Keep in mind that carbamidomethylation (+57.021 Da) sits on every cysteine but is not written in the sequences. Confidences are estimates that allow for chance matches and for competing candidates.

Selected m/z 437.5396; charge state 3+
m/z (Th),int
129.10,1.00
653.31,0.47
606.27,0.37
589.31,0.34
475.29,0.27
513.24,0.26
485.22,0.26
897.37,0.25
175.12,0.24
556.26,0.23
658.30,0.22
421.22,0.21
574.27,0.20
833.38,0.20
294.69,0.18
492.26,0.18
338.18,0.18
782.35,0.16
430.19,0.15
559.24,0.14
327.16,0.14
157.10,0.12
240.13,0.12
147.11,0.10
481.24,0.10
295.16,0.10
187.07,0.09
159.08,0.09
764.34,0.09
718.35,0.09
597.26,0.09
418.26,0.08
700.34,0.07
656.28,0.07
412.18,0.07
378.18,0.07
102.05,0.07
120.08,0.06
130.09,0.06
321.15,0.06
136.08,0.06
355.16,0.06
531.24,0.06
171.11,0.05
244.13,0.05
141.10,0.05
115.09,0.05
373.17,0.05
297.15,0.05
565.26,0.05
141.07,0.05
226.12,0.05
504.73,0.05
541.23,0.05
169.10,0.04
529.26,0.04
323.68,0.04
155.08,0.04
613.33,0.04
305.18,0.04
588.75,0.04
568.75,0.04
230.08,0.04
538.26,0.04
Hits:
#1 VGEKDEPAM[Oxidation]YR (prob. 99%)
Modified residues: oxidation on M9
Elemental formula: C55H87N15O20S
Precursor mass error: -0.2 ppm
Backbone bonds with an ion: 10 of 10
Order not fixed by the main ion series: none
Interpreted peaks:
129.10,a2
653.31,y5
606.27,y10^2
589.31,y5-CH4SO
513.24,y8^2
485.22,y3
897.37,y7
175.12,y1
556.26,y4
658.30,b6
421.22,y3-CH4SO
574.27,y10-CH4SO^2
833.38,y7-CH4SO
492.26,y4-CH4SO
338.18,y2
782.35,y6
430.19,int(GEKD)
327.16,y5^2
157.10,b2
481.24,y8-CH4SO^2
295.16,y5-CH4SO^2
187.07,int(GE)
159.08,int(GE-CO)
764.34,y6-H2O
718.35,y6-CH4SO
597.26,y10-H2O^2
378.18,b7^2
102.05,immonium E
321.15,y2-NH3
136.08,immonium Y
355.16,int(EKD-H2O)
244.13,int(KD)
141.10,int(PA-CO)
373.17,int(EKD)
504.73,y8-NH3^2
169.10,int(PA)
529.26,b5
568.75,b10^2

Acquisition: Species sampled: Marchantia polymorpha. Peptides were produced with trypsin as the protease. MS2 spectra: HCD, acquired on Q Exactive Plus.